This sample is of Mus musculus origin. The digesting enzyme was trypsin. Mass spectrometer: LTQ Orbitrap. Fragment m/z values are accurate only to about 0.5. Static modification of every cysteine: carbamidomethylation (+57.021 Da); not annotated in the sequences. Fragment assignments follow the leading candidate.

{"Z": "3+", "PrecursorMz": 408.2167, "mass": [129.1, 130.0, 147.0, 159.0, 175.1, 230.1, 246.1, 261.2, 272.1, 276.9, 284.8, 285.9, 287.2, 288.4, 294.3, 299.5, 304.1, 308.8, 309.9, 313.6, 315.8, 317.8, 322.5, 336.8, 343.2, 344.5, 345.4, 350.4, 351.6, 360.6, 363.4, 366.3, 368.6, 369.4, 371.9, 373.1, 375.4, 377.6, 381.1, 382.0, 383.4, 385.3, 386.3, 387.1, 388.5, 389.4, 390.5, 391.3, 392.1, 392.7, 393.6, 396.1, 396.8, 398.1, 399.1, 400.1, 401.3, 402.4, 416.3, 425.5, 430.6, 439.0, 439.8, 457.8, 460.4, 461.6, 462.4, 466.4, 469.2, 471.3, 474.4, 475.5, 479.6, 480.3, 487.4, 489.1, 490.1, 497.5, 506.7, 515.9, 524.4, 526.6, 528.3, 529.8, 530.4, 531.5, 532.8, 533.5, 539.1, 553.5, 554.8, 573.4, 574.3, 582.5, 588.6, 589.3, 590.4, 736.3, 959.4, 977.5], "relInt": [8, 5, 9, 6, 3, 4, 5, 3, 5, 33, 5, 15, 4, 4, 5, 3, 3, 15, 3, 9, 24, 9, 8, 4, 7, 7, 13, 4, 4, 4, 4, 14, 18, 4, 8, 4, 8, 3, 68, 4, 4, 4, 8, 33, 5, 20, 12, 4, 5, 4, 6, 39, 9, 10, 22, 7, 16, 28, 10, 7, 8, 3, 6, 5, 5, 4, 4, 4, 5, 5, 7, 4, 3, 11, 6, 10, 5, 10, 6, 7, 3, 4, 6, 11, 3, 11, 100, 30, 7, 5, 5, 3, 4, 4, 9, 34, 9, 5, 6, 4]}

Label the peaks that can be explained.
- y1, 147.0
- y3, 345.4
- y5, 589.3
- y6, 736.3
- y6 2+, 368.6
- y9 2+, 532.8
- y10 3+, 389.4
- b2, 159.0
- b3, 287.2
- b5, 487.4
- b6 2+, 317.8
- b7 2+, 375.4
- b9, 977.5
- b9 2+, 489.1
- y1-H2O, 129.1
- y7-H2O 2+, 416.3
- b6-H2O 2+, 308.8
- b7-H2O 2+, 366.3
- b9-H2O 2+, 480.3
- b10-H2O 2+, 529.8
- precursor-H2O 3+, 402.4
- y5 isotope, 590.4

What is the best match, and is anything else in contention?
GTKSLM(ox)DEVVK (prob. 99%)

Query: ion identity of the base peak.
The peak at m/z 532.8 comes from y9 2+, that is, the last 9 residues (KSLMDEVVK), charge 2+.

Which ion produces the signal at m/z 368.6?
The peak at m/z 368.6 is y6 2+: the last 6 residues (MDEVVK), charge 2+.

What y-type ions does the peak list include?
y1, y3, y5, y6, y9 and y10.

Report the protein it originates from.
Phosphoglycerate kinase 1 (Pgk1, P09411), residues 351 to 361.